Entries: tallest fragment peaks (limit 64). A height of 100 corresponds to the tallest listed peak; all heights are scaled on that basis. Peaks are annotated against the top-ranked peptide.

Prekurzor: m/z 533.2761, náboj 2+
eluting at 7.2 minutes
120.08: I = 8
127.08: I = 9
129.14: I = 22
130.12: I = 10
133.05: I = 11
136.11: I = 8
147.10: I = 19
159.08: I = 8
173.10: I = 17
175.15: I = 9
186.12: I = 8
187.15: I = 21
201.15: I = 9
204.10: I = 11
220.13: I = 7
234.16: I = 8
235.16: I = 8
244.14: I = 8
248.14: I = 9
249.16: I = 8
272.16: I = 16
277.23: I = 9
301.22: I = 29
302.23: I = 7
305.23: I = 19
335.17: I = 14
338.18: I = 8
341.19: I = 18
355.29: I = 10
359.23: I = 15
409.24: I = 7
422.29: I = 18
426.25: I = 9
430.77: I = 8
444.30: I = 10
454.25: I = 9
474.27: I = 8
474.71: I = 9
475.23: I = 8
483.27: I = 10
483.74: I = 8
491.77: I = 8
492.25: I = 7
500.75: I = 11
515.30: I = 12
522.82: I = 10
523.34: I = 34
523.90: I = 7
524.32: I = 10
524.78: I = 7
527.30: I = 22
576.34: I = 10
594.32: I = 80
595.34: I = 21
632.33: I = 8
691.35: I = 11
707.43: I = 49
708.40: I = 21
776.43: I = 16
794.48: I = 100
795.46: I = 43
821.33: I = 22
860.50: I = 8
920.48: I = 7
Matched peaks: y1 at 147.10, y2 at 234.16, y3 at 335.17, y4 at 422.29, y5 at 523.34, y6 at 594.32, y7 at 707.43, y8 at 794.48, b2 at 173.10, b3 at 272.16, b4 at 359.23, y1-H2O at 129.14, y6-H2O at 576.34, y8-H2O at 776.43, b4-H2O at 341.19, b5-H2O at 454.25, a3 at 244.14, a5 at 444.30, a6 at 515.30, y6 iso1 at 595.34, y7 iso1 at 708.40, y8 iso1 at 795.46
Peptide candidates:
- GDVSLATSTSK (99%)
Modified residues: none
Elemental formula: C43H76N12O19
Theoretical neutral mass: 1064.5350 Da
Intensity explained: 56%
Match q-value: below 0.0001
From protein: Leucine--tRNA ligase (leuS, A9A564)

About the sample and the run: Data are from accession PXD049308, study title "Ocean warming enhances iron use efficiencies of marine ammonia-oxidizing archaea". Species: Nitrosopumilus maritimus SCM1. Experimental condition: strain: SCM1; material: whole cells; medium: trace metal clean medium with 1 mM ammonia. Proteins were digested with trypsin. Data were collected on Orbitrap Fusion. Fragments were measured at unit resolution, so match them within 0.5 m/z.